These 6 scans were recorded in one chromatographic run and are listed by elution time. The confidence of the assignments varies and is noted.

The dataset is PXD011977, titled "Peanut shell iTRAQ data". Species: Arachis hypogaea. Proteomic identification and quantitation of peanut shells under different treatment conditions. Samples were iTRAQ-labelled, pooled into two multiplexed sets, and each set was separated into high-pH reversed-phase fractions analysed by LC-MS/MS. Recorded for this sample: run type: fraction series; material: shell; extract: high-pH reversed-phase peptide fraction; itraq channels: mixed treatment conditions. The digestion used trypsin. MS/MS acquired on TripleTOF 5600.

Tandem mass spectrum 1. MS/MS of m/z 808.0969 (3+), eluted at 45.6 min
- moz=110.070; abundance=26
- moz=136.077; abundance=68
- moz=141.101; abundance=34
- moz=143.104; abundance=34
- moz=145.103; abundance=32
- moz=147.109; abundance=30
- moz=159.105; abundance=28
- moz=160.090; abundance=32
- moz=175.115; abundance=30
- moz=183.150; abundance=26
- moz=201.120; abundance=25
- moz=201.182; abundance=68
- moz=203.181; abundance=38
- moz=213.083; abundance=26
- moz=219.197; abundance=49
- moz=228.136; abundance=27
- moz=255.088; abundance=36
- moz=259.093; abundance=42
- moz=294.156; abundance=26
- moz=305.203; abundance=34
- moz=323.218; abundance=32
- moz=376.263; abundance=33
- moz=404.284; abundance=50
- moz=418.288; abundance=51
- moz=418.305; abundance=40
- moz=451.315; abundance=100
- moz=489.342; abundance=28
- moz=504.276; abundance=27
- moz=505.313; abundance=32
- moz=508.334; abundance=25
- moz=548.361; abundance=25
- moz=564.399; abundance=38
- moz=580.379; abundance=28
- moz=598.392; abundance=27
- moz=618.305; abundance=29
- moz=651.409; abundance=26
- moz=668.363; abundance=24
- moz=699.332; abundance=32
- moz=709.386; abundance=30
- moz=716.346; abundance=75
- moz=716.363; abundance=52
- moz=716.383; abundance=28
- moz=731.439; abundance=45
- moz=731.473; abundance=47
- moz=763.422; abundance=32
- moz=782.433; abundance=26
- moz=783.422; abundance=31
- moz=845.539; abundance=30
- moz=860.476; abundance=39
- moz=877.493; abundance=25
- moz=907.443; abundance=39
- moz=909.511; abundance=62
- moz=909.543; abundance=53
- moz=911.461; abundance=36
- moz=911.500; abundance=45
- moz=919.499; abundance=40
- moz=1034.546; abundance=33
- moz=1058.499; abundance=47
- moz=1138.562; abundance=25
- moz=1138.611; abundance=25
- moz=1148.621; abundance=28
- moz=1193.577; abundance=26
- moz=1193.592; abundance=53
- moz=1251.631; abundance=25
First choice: (+304.21)-SLYDQINLIDQVPDDTLR
P(correct): 60%
Labelled peaks:
- moz=110.070; abundance=26; id=?
- moz=136.077; abundance=68; id=Y immonium
- moz=141.101; abundance=34; id=?
- moz=143.104; abundance=34; id=?
- moz=145.103; abundance=32; id=?
- moz=147.109; abundance=30; id=?
- moz=159.105; abundance=28; id=?
- moz=160.090; abundance=32; id=?
- moz=175.115; abundance=30; id=?
- moz=183.150; abundance=26; id=?
- moz=201.120; abundance=25; id=?
- moz=201.182; abundance=68; id=?
- moz=203.181; abundance=38; id=?
- moz=213.083; abundance=26; id=?
- moz=219.197; abundance=49; id=?
- moz=228.136; abundance=27; id=?
- moz=255.088; abundance=36; id=?
- moz=259.093; abundance=42; id=?
- moz=294.156; abundance=26; id=?
- moz=305.203; abundance=34; id=?
- moz=323.218; abundance=32; id=?
- moz=376.263; abundance=33; id=?
- moz=404.284; abundance=50; id=?
- moz=418.288; abundance=51; id=?
- moz=418.305; abundance=40; id=?
- moz=451.315; abundance=100; id=?
- moz=489.342; abundance=28; id=?
- moz=504.276; abundance=27; id=y4
- moz=505.313; abundance=32; id=?
- moz=508.334; abundance=25; id=?
- moz=548.361; abundance=25; id=?
- moz=564.399; abundance=38; id=?
- moz=580.379; abundance=28; id=?
- moz=598.392; abundance=27; id=?
- moz=618.305; abundance=29; id=?
- moz=651.409; abundance=26; id=?
- moz=668.363; abundance=24; id=?
- moz=699.332; abundance=32; id=y6-NH3
- moz=709.386; abundance=30; id=?
- moz=716.346; abundance=75; id=?
- moz=716.363; abundance=52; id=y6
- moz=716.383; abundance=28; id=?
- moz=731.439; abundance=45; id=?
- moz=731.473; abundance=47; id=?
- moz=763.422; abundance=32; id=?
- moz=782.433; abundance=26; id=?
- moz=783.422; abundance=31; id=b4
- moz=845.539; abundance=30; id=?
- moz=860.476; abundance=39; id=?
- moz=877.493; abundance=25; id=?
- moz=907.443; abundance=39; id=?
- moz=909.511; abundance=62; id=?
- moz=909.543; abundance=53; id=?
- moz=911.461; abundance=36; id=b5
- moz=911.500; abundance=45; id=?
- moz=919.499; abundance=40; id=?
- moz=1034.546; abundance=33; id=?
- moz=1058.499; abundance=47; id=y9
- moz=1138.562; abundance=25; id=?
- moz=1138.611; abundance=25; id=b7
- moz=1148.621; abundance=28; id=?
- moz=1193.577; abundance=26; id=?
- moz=1193.592; abundance=53; id=?
- moz=1251.631; abundance=25; id=?

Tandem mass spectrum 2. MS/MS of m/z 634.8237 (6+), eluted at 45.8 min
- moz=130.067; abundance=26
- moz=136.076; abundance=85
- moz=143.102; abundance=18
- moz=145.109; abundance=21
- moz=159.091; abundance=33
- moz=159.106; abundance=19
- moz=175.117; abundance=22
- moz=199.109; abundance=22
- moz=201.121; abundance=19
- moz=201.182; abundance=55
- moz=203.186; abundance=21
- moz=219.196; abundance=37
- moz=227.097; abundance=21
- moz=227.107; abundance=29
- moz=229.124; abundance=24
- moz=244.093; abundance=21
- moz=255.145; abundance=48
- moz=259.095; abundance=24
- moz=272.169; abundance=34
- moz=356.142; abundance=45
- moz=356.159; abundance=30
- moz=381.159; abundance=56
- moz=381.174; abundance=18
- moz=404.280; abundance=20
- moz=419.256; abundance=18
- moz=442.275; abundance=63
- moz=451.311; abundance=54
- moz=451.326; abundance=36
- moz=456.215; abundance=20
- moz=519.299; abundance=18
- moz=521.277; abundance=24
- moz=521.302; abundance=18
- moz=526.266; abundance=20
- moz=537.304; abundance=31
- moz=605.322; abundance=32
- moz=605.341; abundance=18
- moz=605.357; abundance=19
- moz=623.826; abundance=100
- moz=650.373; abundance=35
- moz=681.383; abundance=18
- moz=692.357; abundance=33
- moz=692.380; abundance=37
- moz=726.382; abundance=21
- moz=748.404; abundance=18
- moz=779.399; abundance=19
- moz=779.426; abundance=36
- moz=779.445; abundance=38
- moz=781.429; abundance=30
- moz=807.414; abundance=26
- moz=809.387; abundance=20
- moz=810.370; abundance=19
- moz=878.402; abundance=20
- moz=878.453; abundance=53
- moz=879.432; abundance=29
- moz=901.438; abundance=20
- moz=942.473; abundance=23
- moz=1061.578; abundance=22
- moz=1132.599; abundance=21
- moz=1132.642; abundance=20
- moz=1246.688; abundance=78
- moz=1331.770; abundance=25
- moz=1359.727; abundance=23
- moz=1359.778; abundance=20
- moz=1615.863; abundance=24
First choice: (+304.21)-TDSRPSIANLAGENSVIDNLPEEVVAN(+0.98)SYGLPR selected as M+1
P(correct): 20%
Also possible: (+304.21)-TDSRPSIANLAGEN(+0.98)SVIDNLPEEVVAN(+0.98)SYGLPR (confidence 20%); (+304.21)-TDSRPSIANLAGENSVIDN(+0.98)LPEEVVAN(+0.98)SYGLPR (confidence 15%)
Labelled peaks for the leading candidate:
- moz=130.067; abundance=26; id=?
- moz=136.076; abundance=85; id=Y immonium
- moz=143.102; abundance=18; id=?
- moz=145.109; abundance=21; id=?
- moz=159.091; abundance=33; id=?
- moz=159.106; abundance=19; id=?
- moz=175.117; abundance=22; id=y1
- moz=199.109; abundance=22; id=?
- moz=201.121; abundance=19; id=?
- moz=201.182; abundance=55; id=?
- moz=203.186; abundance=21; id=?
- moz=219.196; abundance=37; id=?
- moz=227.097; abundance=21; id=?
- moz=227.107; abundance=29; id=?
- moz=229.124; abundance=24; id=?
- moz=244.093; abundance=21; id=?
- moz=255.145; abundance=48; id=y2-NH3
- moz=259.095; abundance=24; id=?
- moz=272.169; abundance=34; id=y2
- moz=356.142; abundance=45; id=?
- moz=356.159; abundance=30; id=?
- moz=381.159; abundance=56; id=?
- moz=381.174; abundance=18; id=?
- moz=404.280; abundance=20; id=?
- moz=419.256; abundance=18; id=?
- moz=442.275; abundance=63; id=y4
- moz=451.311; abundance=54; id=?
- moz=451.326; abundance=36; id=?
- moz=456.215; abundance=20; id=?
- moz=519.299; abundance=18; id=?
- moz=521.277; abundance=24; id=b2
- moz=521.302; abundance=18; id=?
- moz=526.266; abundance=20; id=?
- moz=537.304; abundance=31; id=?
- moz=605.322; abundance=32; id=?
- moz=605.341; abundance=18; id=y5
- moz=605.357; abundance=19; id=?
- moz=623.826; abundance=100; id=b9^2
- moz=650.373; abundance=35; id=?
- moz=681.383; abundance=18; id=?
- moz=692.357; abundance=33; id=?
- moz=692.380; abundance=37; id=y6
- moz=726.382; abundance=21; id=?
- moz=748.404; abundance=18; id=?
- moz=779.399; abundance=19; id=?
- moz=779.426; abundance=36; id=?
- moz=779.445; abundance=38; id=?
- moz=781.429; abundance=30; id=?
- moz=807.414; abundance=26; id=y7
- moz=809.387; abundance=20; id=?
- moz=810.370; abundance=19; id=?
- moz=878.402; abundance=20; id=?
- moz=878.453; abundance=53; id=y8
- moz=879.432; abundance=29; id=?
- moz=901.438; abundance=20; id=?
- moz=942.473; abundance=23; id=?
- moz=1061.578; abundance=22; id=b7
- moz=1132.599; abundance=21; id=?
- moz=1132.642; abundance=20; id=b8
- moz=1246.688; abundance=78; id=b9
- moz=1331.770; abundance=25; id=?
- moz=1359.727; abundance=23; id=?
- moz=1359.778; abundance=20; id=b10
- moz=1615.863; abundance=24; id=?

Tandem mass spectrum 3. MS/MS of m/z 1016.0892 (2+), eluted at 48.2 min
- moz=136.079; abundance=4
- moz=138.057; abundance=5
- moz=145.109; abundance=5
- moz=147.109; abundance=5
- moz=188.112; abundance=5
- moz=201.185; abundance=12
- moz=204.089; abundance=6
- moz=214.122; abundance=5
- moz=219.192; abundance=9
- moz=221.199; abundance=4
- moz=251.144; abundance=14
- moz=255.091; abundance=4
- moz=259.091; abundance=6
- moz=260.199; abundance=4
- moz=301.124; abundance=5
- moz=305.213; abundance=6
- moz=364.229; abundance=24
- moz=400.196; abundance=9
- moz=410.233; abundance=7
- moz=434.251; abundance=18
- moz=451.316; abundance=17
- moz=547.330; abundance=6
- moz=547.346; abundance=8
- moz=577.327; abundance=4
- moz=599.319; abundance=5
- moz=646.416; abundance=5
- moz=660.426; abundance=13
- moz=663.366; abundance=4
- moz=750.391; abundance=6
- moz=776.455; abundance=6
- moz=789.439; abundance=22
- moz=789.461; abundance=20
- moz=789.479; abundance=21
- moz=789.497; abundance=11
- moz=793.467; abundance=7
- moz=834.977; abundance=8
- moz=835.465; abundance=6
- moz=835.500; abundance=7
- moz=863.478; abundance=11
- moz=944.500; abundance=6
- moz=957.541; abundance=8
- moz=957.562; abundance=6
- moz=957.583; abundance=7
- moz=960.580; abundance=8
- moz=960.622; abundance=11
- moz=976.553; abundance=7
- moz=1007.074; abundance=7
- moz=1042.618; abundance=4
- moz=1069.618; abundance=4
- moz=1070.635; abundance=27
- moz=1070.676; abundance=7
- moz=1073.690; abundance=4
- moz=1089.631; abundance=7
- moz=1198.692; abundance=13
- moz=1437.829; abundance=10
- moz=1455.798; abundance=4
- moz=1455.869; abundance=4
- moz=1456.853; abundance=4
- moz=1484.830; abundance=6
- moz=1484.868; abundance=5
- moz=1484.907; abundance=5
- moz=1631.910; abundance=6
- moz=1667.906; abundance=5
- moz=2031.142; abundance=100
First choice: (+304.21)-ETQSLILEVFDK(+304.21) selected as M+1
P(correct): 85%
Bonds covered: 7 of 11
Labelled peaks:
- moz=136.079; abundance=4; id=?
- moz=138.057; abundance=5; id=?
- moz=145.109; abundance=5; id=?
- moz=147.109; abundance=5; id=?
- moz=188.112; abundance=5; id=?
- moz=201.185; abundance=12; id=?
- moz=204.089; abundance=6; id=?
- moz=214.122; abundance=5; id=?
- moz=219.192; abundance=9; id=?
- moz=221.199; abundance=4; id=?
- moz=251.144; abundance=14; id=?
- moz=255.091; abundance=4; id=?
- moz=259.091; abundance=6; id=?
- moz=260.199; abundance=4; id=?
- moz=301.124; abundance=5; id=?
- moz=305.213; abundance=6; id=cleaved tag
- moz=364.229; abundance=24; id=?
- moz=400.196; abundance=9; id=?
- moz=410.233; abundance=7; id=?
- moz=434.251; abundance=18; id=b1
- moz=451.316; abundance=17; id=y1
- moz=547.330; abundance=6; id=?
- moz=547.346; abundance=8; id=?
- moz=577.327; abundance=4; id=?
- moz=599.319; abundance=5; id=?
- moz=646.416; abundance=5; id=?
- moz=660.426; abundance=13; id=?
- moz=663.366; abundance=4; id=b3
- moz=750.391; abundance=6; id=b4
- moz=776.455; abundance=6; id=?
- moz=789.439; abundance=22; id=?
- moz=789.461; abundance=20; id=?
- moz=789.479; abundance=21; id=?
- moz=789.497; abundance=11; id=?
- moz=793.467; abundance=7; id=?
- moz=834.977; abundance=8; id=?
- moz=835.465; abundance=6; id=?
- moz=835.500; abundance=7; id=?
- moz=863.478; abundance=11; id=b5
- moz=944.500; abundance=6; id=?
- moz=957.541; abundance=8; id=?
- moz=957.562; abundance=6; id=?
- moz=957.583; abundance=7; id=?
- moz=960.580; abundance=8; id=?
- moz=960.622; abundance=11; id=?
- moz=976.553; abundance=7; id=b6
- moz=1007.074; abundance=7; id=prec-NH3^2
- moz=1042.618; abundance=4; id=?
- moz=1069.618; abundance=4; id=?
- moz=1070.635; abundance=27; id=?
- moz=1070.676; abundance=7; id=?
- moz=1073.690; abundance=4; id=?
- moz=1089.631; abundance=7; id=b7
- moz=1198.692; abundance=13; id=?
- moz=1437.829; abundance=10; id=?
- moz=1455.798; abundance=4; id=?
- moz=1455.869; abundance=4; id=?
- moz=1456.853; abundance=4; id=?
- moz=1484.830; abundance=6; id=?
- moz=1484.868; abundance=5; id=?
- moz=1484.907; abundance=5; id=?
- moz=1631.910; abundance=6; id=?
- moz=1667.906; abundance=5; id=?
- moz=2031.142; abundance=100; id=?

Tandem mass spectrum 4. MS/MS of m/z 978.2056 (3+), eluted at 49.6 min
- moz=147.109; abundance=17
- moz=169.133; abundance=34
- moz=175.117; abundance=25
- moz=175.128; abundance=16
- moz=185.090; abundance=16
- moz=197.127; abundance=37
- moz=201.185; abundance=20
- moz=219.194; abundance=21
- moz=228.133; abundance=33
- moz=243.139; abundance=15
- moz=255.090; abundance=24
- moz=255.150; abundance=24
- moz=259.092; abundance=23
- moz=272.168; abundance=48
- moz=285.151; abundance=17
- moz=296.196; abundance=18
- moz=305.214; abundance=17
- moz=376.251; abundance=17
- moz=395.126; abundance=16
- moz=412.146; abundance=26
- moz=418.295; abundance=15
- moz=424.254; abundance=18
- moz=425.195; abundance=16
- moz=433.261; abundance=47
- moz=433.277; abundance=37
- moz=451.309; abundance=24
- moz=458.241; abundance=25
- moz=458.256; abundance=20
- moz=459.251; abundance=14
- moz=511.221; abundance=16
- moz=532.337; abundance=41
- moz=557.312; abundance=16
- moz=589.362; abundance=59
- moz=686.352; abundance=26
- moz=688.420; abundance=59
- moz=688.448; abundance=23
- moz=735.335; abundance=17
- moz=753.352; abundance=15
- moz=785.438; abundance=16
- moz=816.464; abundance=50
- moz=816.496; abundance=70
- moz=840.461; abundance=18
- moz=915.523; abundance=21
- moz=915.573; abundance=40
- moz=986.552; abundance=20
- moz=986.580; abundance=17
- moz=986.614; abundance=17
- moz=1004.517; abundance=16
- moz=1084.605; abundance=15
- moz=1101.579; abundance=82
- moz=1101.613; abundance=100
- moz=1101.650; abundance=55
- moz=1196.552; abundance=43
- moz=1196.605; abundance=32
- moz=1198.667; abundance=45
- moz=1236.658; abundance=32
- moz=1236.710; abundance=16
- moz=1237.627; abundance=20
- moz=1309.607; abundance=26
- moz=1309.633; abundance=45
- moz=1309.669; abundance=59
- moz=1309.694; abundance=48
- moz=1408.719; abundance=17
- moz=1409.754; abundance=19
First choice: (+304.21)-QVGVQVADPVVQVLN(-17.03)GQEVEVWPR
P(correct): 45%
Also possible: (+304.21)-QVGVQVADPVVQVLNGQ(-17.03)EVEVWPR (confidence 30%)
Same sequence; the site is what is uncertain.
Labelled peaks for the leading candidate:
- moz=147.109; abundance=17; id=?
- moz=169.133; abundance=34; id=?
- moz=175.117; abundance=25; id=y1
- moz=175.128; abundance=16; id=?
- moz=185.090; abundance=16; id=?
- moz=197.127; abundance=37; id=?
- moz=201.185; abundance=20; id=?
- moz=219.194; abundance=21; id=?
- moz=228.133; abundance=33; id=?
- moz=243.139; abundance=15; id=?
- moz=255.090; abundance=24; id=?
- moz=255.150; abundance=24; id=?
- moz=259.092; abundance=23; id=?
- moz=272.168; abundance=48; id=y2
- moz=285.151; abundance=17; id=?
- moz=296.196; abundance=18; id=internal PVV
- moz=305.214; abundance=17; id=?
- moz=376.251; abundance=17; id=?
- moz=395.126; abundance=16; id=?
- moz=412.146; abundance=26; id=internal N(-17.03)GQE
- moz=418.295; abundance=15; id=?
- moz=424.254; abundance=18; id=internal PVVQ
- moz=425.195; abundance=16; id=?
- moz=433.261; abundance=47; id=?
- moz=433.277; abundance=37; id=b1
- moz=451.309; abundance=24; id=?
- moz=458.241; abundance=25; id=?
- moz=458.256; abundance=20; id=y3
- moz=459.251; abundance=14; id=?
- moz=511.221; abundance=16; id=?
- moz=532.337; abundance=41; id=b2
- moz=557.312; abundance=16; id=y4
- moz=589.362; abundance=59; id=b3
- moz=686.352; abundance=26; id=y5
- moz=688.420; abundance=59; id=b4
- moz=688.448; abundance=23; id=?
- moz=735.335; abundance=17; id=?
- moz=753.352; abundance=15; id=?
- moz=785.438; abundance=16; id=y6
- moz=816.464; abundance=50; id=?
- moz=816.496; abundance=70; id=b5
- moz=840.461; abundance=18; id=?
- moz=915.523; abundance=21; id=?
- moz=915.573; abundance=40; id=b6
- moz=986.552; abundance=20; id=?
- moz=986.580; abundance=17; id=b7
- moz=986.614; abundance=17; id=?
- moz=1004.517; abundance=16; id=?
- moz=1084.605; abundance=15; id=b8-NH3
- moz=1101.579; abundance=82; id=?
- moz=1101.613; abundance=100; id=b8
- moz=1101.650; abundance=55; id=?
- moz=1196.552; abundance=43; id=y10
- moz=1196.605; abundance=32; id=?
- moz=1198.667; abundance=45; id=b9
- moz=1236.658; abundance=32; id=?
- moz=1236.710; abundance=16; id=?
- moz=1237.627; abundance=20; id=?
- moz=1309.607; abundance=26; id=?
- moz=1309.633; abundance=45; id=?
- moz=1309.669; abundance=59; id=y11
- moz=1309.694; abundance=48; id=?
- moz=1408.719; abundance=17; id=y12
- moz=1409.754; abundance=19; id=?

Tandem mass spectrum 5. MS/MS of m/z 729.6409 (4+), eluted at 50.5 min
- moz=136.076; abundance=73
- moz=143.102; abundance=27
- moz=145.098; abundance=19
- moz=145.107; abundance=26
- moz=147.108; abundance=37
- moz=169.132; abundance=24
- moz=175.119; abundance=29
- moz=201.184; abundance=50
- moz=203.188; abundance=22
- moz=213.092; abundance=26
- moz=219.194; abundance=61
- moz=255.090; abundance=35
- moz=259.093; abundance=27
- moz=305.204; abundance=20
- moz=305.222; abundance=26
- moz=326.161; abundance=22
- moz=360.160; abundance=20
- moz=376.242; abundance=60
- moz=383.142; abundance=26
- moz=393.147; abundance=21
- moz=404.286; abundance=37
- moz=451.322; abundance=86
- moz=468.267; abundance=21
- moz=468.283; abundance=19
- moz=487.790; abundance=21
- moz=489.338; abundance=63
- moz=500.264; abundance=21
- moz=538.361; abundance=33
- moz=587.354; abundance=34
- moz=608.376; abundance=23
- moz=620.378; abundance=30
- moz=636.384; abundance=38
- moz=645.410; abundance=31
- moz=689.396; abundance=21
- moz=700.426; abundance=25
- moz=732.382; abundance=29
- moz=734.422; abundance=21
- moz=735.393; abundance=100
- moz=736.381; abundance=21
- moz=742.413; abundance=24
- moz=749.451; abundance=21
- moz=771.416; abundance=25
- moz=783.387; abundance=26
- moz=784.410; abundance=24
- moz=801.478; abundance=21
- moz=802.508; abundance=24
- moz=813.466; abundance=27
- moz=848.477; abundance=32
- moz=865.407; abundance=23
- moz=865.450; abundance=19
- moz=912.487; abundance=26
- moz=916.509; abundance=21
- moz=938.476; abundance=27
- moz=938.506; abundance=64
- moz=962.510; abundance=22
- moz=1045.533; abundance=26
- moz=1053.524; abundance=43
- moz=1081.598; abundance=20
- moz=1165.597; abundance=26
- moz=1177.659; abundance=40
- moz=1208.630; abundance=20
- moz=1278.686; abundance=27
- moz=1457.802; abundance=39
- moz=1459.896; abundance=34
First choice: (+304.21)-ALMDINESPVYVLLNPSINHSQR selected as M+1
P(correct): 95%
Bonds covered: 11 of 22
Labelled peaks:
- moz=136.076; abundance=73; id=Y immonium
- moz=143.102; abundance=27; id=?
- moz=145.098; abundance=19; id=?
- moz=145.107; abundance=26; id=?
- moz=147.108; abundance=37; id=?
- moz=169.132; abundance=24; id=?
- moz=175.119; abundance=29; id=y1
- moz=201.184; abundance=50; id=?
- moz=203.188; abundance=22; id=?
- moz=213.092; abundance=26; id=?
- moz=219.194; abundance=61; id=?
- moz=255.090; abundance=35; id=?
- moz=259.093; abundance=27; id=?
- moz=305.204; abundance=20; id=?
- moz=305.222; abundance=26; id=?
- moz=326.161; abundance=22; id=?
- moz=360.160; abundance=20; id=?
- moz=376.242; abundance=60; id=?
- moz=383.142; abundance=26; id=?
- moz=393.147; abundance=21; id=?
- moz=404.286; abundance=37; id=?
- moz=451.322; abundance=86; id=?
- moz=468.267; abundance=21; id=?
- moz=468.283; abundance=19; id=?
- moz=487.790; abundance=21; id=?
- moz=489.338; abundance=63; id=b2
- moz=500.264; abundance=21; id=?
- moz=538.361; abundance=33; id=?
- moz=587.354; abundance=34; id=?
- moz=608.376; abundance=23; id=?
- moz=620.378; abundance=30; id=b3
- moz=636.384; abundance=38; id=?
- moz=645.410; abundance=31; id=?
- moz=689.396; abundance=21; id=y12^2
- moz=700.426; abundance=25; id=?
- moz=732.382; abundance=29; id=?
- moz=734.422; abundance=21; id=?
- moz=735.393; abundance=100; id=b4
- moz=736.381; abundance=21; id=y6-H2O
- moz=742.413; abundance=24; id=?
- moz=749.451; abundance=21; id=?
- moz=771.416; abundance=25; id=?
- moz=783.387; abundance=26; id=?
- moz=784.410; abundance=24; id=?
- moz=801.478; abundance=21; id=?
- moz=802.508; abundance=24; id=?
- moz=813.466; abundance=27; id=?
- moz=848.477; abundance=32; id=b5
- moz=865.407; abundance=23; id=?
- moz=865.450; abundance=19; id=?
- moz=912.487; abundance=26; id=y16^2
- moz=916.509; abundance=21; id=?
- moz=938.476; abundance=27; id=y8
- moz=938.506; abundance=64; id=?
- moz=962.510; abundance=22; id=b6
- moz=1045.533; abundance=26; id=?
- moz=1053.524; abundance=43; id=?
- moz=1081.598; abundance=20; id=?
- moz=1165.597; abundance=26; id=y10
- moz=1177.659; abundance=40; id=?
- moz=1208.630; abundance=20; id=?
- moz=1278.686; abundance=27; id=y11
- moz=1457.802; abundance=39; id=?
- moz=1459.896; abundance=34; id=?

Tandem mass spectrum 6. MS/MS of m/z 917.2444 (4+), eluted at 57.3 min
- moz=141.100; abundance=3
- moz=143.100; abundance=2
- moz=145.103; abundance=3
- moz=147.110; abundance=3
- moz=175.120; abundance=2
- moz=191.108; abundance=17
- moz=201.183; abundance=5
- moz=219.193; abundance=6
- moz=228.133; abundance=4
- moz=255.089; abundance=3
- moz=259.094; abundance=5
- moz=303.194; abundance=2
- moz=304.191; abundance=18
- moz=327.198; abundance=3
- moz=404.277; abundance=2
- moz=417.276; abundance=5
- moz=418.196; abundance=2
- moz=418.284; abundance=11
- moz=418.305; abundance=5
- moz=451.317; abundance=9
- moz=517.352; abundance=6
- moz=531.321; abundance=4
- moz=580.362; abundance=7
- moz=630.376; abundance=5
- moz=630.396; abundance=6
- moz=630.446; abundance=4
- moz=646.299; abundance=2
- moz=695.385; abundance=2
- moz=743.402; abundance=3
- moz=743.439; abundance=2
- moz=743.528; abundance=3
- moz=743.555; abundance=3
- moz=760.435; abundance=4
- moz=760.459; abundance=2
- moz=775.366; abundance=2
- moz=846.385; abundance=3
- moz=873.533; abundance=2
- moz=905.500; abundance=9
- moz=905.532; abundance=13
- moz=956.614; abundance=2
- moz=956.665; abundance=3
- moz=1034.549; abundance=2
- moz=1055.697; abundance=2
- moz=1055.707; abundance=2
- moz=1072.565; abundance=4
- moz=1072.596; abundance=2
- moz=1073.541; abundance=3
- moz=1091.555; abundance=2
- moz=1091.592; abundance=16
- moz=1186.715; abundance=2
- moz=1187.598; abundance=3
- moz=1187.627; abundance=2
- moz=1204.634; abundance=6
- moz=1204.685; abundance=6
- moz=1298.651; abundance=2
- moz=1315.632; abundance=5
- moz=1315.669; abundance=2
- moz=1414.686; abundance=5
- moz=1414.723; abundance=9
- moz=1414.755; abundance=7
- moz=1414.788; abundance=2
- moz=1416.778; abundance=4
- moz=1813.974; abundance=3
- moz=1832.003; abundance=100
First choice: (+304.21)-VLLIVNVASQC(+57.02)GLTNSNYTELSQLYEK(+304.21) selected as M+1
P(correct): 40%
Also possible: (+304.21)-VLLIVNVASQC(+57.02)GLTN(+0.98)SNYTELSQLYEK(+304.21) (confidence 15%); (+304.21)-VLLIVNVASQC(+57.02)GLTNSN(+0.98)YTELSQLYEK(+304.21) (confidence 15%); (+304.21)-VLLIVNVASQC(+57.02)GLTNSNYTELSQ(+0.98)LYEK(+304.21) (confidence 10%)
The 1 Da shift has two readings: isotope or deamidation.
Labelled peaks for the leading candidate:
- moz=141.100; abundance=3; id=?
- moz=143.100; abundance=2; id=?
- moz=145.103; abundance=3; id=?
- moz=147.110; abundance=3; id=?
- moz=175.120; abundance=2; id=?
- moz=191.108; abundance=17; id=?
- moz=201.183; abundance=5; id=?
- moz=219.193; abundance=6; id=?
- moz=228.133; abundance=4; id=?
- moz=255.089; abundance=3; id=?
- moz=259.094; abundance=5; id=?
- moz=303.194; abundance=2; id=?
- moz=304.191; abundance=18; id=?
- moz=327.198; abundance=3; id=?
- moz=404.277; abundance=2; id=b1
- moz=417.276; abundance=5; id=?
- moz=418.196; abundance=2; id=?
- moz=418.284; abundance=11; id=?
- moz=418.305; abundance=5; id=?
- moz=451.317; abundance=9; id=y1
- moz=517.352; abundance=6; id=?
- moz=531.321; abundance=4; id=?
- moz=580.362; abundance=7; id=y2
- moz=630.376; abundance=5; id=?
- moz=630.396; abundance=6; id=?
- moz=630.446; abundance=4; id=b3
- moz=646.299; abundance=2; id=?
- moz=695.385; abundance=2; id=?
- moz=743.402; abundance=3; id=?
- moz=743.439; abundance=2; id=?
- moz=743.528; abundance=3; id=b4
- moz=743.555; abundance=3; id=?
- moz=760.435; abundance=4; id=?
- moz=760.459; abundance=2; id=?
- moz=775.366; abundance=2; id=?
- moz=846.385; abundance=3; id=?
- moz=873.533; abundance=2; id=?
- moz=905.500; abundance=9; id=?
- moz=905.532; abundance=13; id=?
- moz=956.614; abundance=2; id=?
- moz=956.665; abundance=3; id=?
- moz=1034.549; abundance=2; id=?
- moz=1055.697; abundance=2; id=?
- moz=1055.707; abundance=2; id=b7
- moz=1072.565; abundance=4; id=?
- moz=1072.596; abundance=2; id=?
- moz=1073.541; abundance=3; id=y16-H2O^2
- moz=1091.555; abundance=2; id=?
- moz=1091.592; abundance=16; id=?
- moz=1186.715; abundance=2; id=?
- moz=1187.598; abundance=3; id=?
- moz=1187.627; abundance=2; id=?
- moz=1204.634; abundance=6; id=?
- moz=1204.685; abundance=6; id=?
- moz=1298.651; abundance=2; id=?
- moz=1315.632; abundance=5; id=?
- moz=1315.669; abundance=2; id=?
- moz=1414.686; abundance=5; id=?
- moz=1414.723; abundance=9; id=?
- moz=1414.755; abundance=7; id=?
- moz=1414.788; abundance=2; id=y9
- moz=1416.778; abundance=4; id=?
- moz=1813.974; abundance=3; id=?
- moz=1832.003; abundance=100; id=?